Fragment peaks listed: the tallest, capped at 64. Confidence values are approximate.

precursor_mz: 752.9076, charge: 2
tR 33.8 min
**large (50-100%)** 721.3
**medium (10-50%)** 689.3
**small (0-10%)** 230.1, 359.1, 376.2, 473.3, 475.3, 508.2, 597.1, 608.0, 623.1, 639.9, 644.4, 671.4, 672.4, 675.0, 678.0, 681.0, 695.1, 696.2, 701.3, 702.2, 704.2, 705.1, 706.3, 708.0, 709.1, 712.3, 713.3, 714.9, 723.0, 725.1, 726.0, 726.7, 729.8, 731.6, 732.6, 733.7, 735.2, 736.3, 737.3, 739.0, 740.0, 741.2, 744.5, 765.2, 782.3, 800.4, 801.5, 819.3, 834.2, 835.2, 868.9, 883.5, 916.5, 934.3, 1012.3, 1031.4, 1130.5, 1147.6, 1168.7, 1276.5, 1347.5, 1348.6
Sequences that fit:
1. (tmt)-EC(cam)ADEPVVK(tmt), 0.90
Modified residues: a TMT 6/10/11-plex tag on the N-terminus, carbamidomethylation on C2 and a TMT 6/10/11-plex tag on K9
Molecular formula: C59[13C]8H111N13[15N]2O21S
Calculated monoisotopic mass: 1503.8009 Da
Precursor mass error: -0.2 ppm
Matched intensity: 8%
Bond coverage: 3 of 8
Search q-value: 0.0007
Measured neutral mass: 1503.801 Da
Stretches of unproven order: E1-D4, P6-V8
Annotated peaks:
| m/z | ion |
|---|---|
| 376.2 | y1 |
| 671.4 | y4 |
| 705.1 | b4 |
| 800.4 | y5 |
| 834.2 | b5 |

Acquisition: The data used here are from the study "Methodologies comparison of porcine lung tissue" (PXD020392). Sampled organism(s): Sus scrofa domesticus. Recorded for this sample: material: lung tissue; tmt mix: control and hydrogen sulfide inhalation lung samples; fraction: fraction 4. enzyme=trypsin. The spectra come from Orbitrap Fusion Lumos, and fragmentation was by CID. The fragment scans are low resolution (about ±0.5 m/z).